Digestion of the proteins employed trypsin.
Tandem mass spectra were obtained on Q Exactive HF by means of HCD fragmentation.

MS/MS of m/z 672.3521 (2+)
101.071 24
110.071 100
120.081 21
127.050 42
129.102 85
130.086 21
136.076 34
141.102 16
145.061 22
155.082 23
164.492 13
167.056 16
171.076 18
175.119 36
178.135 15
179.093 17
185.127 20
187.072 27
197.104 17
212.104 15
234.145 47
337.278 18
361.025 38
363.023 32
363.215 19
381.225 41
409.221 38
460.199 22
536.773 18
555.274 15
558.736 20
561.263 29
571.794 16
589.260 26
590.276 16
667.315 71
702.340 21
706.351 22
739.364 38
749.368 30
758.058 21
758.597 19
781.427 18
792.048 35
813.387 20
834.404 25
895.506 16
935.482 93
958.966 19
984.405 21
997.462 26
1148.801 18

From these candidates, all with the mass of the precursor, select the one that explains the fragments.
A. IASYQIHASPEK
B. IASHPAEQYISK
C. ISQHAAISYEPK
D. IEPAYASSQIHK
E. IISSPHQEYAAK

Answer: B
How many b and y ions match? 3 for A, 8 for B, 0 for C, 0 for D and 0 for E.

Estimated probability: 99%
Annotation: {"234.145": "y2", "935.482": "y8", "536.773": "y9 2+", "185.127": "b2", "409.221": "b4", "706.351": "b7", "834.404": "b8", "997.462": "b9", "129.102": "y1-H2O", "130.086": "y1-NH3", "749.368": "y6-H2O", "381.225": "a4", "589.260": "internal-PAEQY", "702.340": "internal-PAEQYI", "101.071": "imm. Q", "110.071": "imm. H", "136.076": "imm. Y"}